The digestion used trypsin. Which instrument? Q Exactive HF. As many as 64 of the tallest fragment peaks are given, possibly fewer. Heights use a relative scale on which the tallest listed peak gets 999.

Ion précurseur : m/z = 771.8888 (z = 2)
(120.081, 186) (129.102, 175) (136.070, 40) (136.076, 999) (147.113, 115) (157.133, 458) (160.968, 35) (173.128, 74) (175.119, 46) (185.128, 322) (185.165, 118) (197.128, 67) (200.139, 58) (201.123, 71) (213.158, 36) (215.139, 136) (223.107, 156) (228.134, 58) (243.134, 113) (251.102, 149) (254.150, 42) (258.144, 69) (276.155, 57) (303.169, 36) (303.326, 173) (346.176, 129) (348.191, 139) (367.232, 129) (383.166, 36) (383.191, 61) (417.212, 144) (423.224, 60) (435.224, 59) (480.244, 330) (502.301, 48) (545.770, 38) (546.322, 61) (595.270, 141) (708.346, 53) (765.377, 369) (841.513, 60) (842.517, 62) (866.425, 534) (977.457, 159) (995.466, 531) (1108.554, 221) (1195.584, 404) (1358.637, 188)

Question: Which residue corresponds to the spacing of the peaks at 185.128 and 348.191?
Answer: The gap equals 163.063 and corresponds to tyrosine (Y), which has a residue mass of 163.063.

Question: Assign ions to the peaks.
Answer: 147.113 is y1; 276.155 is y2; 423.224 is y3; 480.244 is y4; 595.270 is y5; 765.377 is y7; 383.191 is y7 2+; 866.425 is y8; 995.466 is y9; 1108.554 is y10; 1195.584 is y11; 1358.637 is y12; 185.128 is b2; 348.191 is b3; 435.224 is b4; 129.102 is y1-H2O; 258.144 is y2-H2O; 977.457 is y9-H2O; 545.770 is y10-H2O 2+; 417.212 is b4-H2O; 157.133 is a2; 173.128 is internal SL-CO; 201.123 is internal SL; 215.139 is internal LE-CO; 223.107 is internal YS-CO; 243.134 is internal LE; 251.102 is internal YS; 120.081 is immonium F; 136.076 is immonium Y

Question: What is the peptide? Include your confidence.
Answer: ALYSLETGLDGFEK, probability 0.99

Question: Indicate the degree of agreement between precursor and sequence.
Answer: The deviation from the calculated m/z of 771.8879 is +1.1 ppm.